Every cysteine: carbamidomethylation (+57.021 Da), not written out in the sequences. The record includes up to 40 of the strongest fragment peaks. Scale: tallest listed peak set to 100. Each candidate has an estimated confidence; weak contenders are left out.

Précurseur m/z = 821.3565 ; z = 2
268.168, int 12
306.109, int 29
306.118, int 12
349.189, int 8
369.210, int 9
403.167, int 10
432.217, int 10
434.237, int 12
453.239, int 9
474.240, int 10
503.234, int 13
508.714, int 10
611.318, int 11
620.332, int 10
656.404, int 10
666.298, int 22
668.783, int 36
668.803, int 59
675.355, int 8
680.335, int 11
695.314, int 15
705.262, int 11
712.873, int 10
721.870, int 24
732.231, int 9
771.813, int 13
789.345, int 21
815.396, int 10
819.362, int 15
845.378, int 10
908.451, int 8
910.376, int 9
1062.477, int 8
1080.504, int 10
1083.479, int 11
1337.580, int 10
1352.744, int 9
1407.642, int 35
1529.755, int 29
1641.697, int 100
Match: SM[+15.9949]APVGAGASMADMMAK (prob. 90%)
PTMs: oxidation on M2
Elemental formula: C65H112N18O23S4
Mass error: -2.8 ppm
Intensity explained: 44%
Bond coverage: 7 of 16
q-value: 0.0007
Protein: Translation initiation factor IF-2 (infB, Q9AC25)
Taxon: Caulobacter vibrioides
Observed mass: 1640.698 Da
Order not shown by the fragments: S1-M2, V5-G6, A7-S10, A12-M14, M15-K17
Fragment ions:
349.189: y3 +MAK
666.298: y6 +ADM
1083.479: y11
668.803: y14^2+ +PVG
1407.642: y15 +A
306.109: b3 +SM[+15.9949]A
403.167: b4 +P
845.378: b10
695.314: y15-H2O^2+
1641.697: precursor

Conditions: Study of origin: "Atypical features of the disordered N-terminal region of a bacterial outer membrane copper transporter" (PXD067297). Sample: Caulobacter vibrioides NA1000. The sample: strain: NA1000; medium: PYE. Enzyme used for proteolysis: trypsin. These spectra were measured on timsTOF Pro.